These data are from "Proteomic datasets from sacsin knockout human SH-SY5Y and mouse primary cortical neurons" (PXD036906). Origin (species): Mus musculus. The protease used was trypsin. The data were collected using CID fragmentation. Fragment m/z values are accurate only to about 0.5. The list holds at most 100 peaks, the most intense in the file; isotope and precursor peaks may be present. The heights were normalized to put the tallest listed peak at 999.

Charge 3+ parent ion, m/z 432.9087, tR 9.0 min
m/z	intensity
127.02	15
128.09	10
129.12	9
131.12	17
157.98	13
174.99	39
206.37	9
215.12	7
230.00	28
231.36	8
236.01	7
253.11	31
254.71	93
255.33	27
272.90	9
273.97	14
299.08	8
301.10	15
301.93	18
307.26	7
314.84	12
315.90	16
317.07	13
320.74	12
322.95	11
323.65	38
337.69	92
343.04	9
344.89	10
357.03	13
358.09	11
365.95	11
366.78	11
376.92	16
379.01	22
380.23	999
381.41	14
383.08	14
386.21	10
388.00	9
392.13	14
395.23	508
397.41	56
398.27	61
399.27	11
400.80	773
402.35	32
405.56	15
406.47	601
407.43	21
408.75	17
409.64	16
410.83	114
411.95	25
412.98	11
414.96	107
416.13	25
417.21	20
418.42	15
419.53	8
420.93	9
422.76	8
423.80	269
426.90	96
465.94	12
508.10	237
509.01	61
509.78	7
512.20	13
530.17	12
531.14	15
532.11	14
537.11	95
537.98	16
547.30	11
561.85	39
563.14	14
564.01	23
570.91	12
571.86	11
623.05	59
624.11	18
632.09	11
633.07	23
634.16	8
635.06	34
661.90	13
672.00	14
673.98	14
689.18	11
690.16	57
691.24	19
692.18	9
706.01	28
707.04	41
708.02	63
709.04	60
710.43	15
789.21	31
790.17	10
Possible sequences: {"[TMT6plex]-HGIHDPHVR": 0.99}
Monoisotopic mass: 1295.7050 Da | Mass error: -0.6 ppm | Intensity explained: 49% | From protein: Plexin-A4 (Plxna4, Q80UG2) | Position in protein: 1726-1734 | Protein's organism: Mus musculus | Measured neutral mass: 1295.704 Da | Order not shown by the fragments: H1-G2, H7-V8
Annotated peaks:
y1 +R	174.99
y3 +HV	410.83
y4 +P	508.10
y4(2+)	254.71
y5 +D	623.05
y6(2+) +H	380.23
b2 +[TMT6plex]-HG	423.80
b3 +I	537.11
b4(2+) +H	337.69
b5 +D	789.21
b5(2+)	395.23
b8(2+) +PHV	561.85
precursor-H2O(3+)	426.90
y3 13C	411.95
y4 13C	509.01
b3 13C	537.98
y5 13C	624.11
b5 13C	790.17